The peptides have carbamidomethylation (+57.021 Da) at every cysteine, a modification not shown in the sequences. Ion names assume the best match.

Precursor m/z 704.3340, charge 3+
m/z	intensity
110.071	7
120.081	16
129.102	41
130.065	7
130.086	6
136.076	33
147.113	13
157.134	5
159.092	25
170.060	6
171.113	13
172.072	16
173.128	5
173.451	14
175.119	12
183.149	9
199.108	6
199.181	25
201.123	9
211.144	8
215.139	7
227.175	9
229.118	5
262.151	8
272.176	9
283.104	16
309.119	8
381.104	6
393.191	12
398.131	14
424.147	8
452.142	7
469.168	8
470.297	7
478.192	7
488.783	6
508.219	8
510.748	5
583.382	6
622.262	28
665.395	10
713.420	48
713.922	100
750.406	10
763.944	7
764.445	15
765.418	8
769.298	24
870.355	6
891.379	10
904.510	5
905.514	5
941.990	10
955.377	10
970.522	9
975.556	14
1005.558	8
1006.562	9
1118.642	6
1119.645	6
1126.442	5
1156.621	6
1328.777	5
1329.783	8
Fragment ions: 159.092 -> imm W, 175.119 -> y1, 199.181 -> a2, 227.175 -> b2, 262.151 -> y2, 393.191 -> y3, 470.297 -> b4, 478.192 -> y7^2+, 508.219 -> y4, 583.382 -> b5, 622.262 -> y5, 769.298 -> y6, 870.355 -> y15-NH3^2+, 891.379 -> y7-CH4SO, 955.377 -> y7, 1126.442 -> y9, 1156.621 -> b11
Likeliest peptide: LLKDLSVDTGNWM(ox)NDMSR [99%]
Chemical formula: C88H143N25O31S2
Calculated monoisotopic mass: 2109.9823 Da
Error: -1.0 ppm
Matched intensity: 26%
Protein: Fumarate reductase iron-sulfur subunit (frdB, A0AA86ALI7)
Location: 90-107
Species: Sulfurospirillum multivorans
Precursor neutral mass: 2109.980 Da

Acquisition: Species listed for the study: Sulfurospirillum multivorans and Sulfurospirillum cavolei NBRC 109482. Recorded for this sample: material: cells; extract: crude extract, short SDS gel cleanup. Peptides were generated by digestion with trypsin. Acquisition: HCD on Orbitrap Fusion.